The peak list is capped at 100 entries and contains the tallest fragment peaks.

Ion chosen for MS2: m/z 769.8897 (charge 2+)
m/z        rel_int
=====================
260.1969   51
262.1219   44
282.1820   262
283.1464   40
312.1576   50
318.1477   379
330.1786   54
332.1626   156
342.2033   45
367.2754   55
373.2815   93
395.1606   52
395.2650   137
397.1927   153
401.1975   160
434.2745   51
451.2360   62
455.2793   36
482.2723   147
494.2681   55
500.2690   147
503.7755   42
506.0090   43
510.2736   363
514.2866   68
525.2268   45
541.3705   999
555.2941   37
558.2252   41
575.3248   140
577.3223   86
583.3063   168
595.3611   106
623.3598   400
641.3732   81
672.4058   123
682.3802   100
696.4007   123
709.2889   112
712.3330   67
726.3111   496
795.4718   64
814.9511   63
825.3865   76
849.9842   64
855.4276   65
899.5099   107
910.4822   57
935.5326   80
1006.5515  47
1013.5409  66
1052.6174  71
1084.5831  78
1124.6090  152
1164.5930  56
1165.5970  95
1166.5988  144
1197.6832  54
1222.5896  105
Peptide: VTEAVITVPAYFND
Certainty: 90%
Mods: none
Chemical formula: C71H107N15O23
Intensity explained: 20%
Organism: Myxococcus xanthus
Measured neutral mass: 1537.765 Da
Ion assignments:
395.1606 → y3
558.2252 → y4
726.3111 → y6
825.3865 → y7
401.1975 → b4
500.2690 → b5
709.2889 → y6-NH3
312.1576 → b3-H2O
482.2723 → b5-H2O
696.4007 → b7-H2O
795.4718 → b8-H2O

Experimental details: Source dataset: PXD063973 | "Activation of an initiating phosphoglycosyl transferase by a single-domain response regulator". Organism: Myxococcus xanthus DK 1622. Sample details: strain: DK1622 background; material: cells. Enzyme: trypsin. Fragmentation was carried out by HCD, with Orbitrap Exploris 480 as the instrument.